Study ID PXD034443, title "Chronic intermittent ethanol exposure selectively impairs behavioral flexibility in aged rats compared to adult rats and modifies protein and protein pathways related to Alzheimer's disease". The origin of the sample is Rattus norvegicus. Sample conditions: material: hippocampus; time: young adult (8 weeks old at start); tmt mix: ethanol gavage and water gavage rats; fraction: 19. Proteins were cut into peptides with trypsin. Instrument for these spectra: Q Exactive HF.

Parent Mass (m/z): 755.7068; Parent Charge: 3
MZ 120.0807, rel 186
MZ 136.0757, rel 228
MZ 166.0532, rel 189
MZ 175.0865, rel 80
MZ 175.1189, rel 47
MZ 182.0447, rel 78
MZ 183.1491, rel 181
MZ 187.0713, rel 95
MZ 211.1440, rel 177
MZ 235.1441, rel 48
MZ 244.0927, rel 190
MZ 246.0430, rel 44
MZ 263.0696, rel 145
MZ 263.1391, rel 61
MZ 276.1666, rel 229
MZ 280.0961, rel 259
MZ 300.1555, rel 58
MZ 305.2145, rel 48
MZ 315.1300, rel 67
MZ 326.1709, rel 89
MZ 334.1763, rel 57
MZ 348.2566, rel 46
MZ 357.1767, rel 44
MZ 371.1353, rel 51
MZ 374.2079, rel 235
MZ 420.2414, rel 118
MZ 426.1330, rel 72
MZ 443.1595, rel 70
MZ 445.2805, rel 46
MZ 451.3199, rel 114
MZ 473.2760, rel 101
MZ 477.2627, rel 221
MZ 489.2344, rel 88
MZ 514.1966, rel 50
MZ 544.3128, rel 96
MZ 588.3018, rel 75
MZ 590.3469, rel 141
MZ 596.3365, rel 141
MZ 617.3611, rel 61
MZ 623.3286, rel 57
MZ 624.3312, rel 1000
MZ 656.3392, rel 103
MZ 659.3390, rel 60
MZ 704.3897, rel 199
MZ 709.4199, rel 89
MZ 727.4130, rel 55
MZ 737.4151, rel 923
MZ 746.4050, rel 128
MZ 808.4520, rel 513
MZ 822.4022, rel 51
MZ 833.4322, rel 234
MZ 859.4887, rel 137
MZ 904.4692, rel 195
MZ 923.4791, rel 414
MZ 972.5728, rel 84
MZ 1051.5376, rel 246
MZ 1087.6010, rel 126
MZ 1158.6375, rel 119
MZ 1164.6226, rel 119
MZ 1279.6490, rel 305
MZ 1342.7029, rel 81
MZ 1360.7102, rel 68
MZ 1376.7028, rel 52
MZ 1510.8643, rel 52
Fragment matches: 166.0532 (y1) | 280.0961 (y2) | 443.1595 (y3) | 514.1966 (y4) | 420.2414 (b1) | 477.2627 (b2) | 624.3312 (b3) | 737.4151 (b4) | 808.4520 (b5) | 923.4791 (b6) | 1051.5376 (b7) | 1164.6226 (b8) | 1279.6490 (b9) | 1376.7028 (b10) | 263.0696 (y2-NH3) | 426.1330 (y3-NH3) | 596.3365 (a3) | 709.4199 (a4) | 183.1491 (internal PI-CO) | 187.0713 (internal AD) | 211.1440 (internal PI) | 235.1441 (internal YV-CO) | 244.0927 (internal DQ) | 263.1391 (internal YV) | 300.1555 (internal LAD) | 315.1300 (internal ADQ) | 326.1709 (internal LDP) | 334.1763 (internal YVA) | 357.1767 (internal DQL) | 374.2079 (internal PIY) | 473.2760 (internal PIYV) | 489.2344 (internal DPIY) | 544.3128 (internal PIYVA) | 120.0807 (F immonium) | 136.0757 (Y immonium) | 305.2145 (cleaved tag)
ID: (tmtpro)-DGFLADQLDPIYVAYNM(ox)
Chance of being right: 99%
Alternative assignments: none close
Modifications: a TMTpro tag on the N-terminus and oxidation on M17
Formula: C97[13C]7H154N20[15N]2O32S
Calculated mass: 2264.0996 Da
Precursor mass error: -0.4 ppm
Share of listed intensity explained: 72%
Bond coverage: 14 of 16
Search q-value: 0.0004
Precursor neutral mass: 2264.099 Da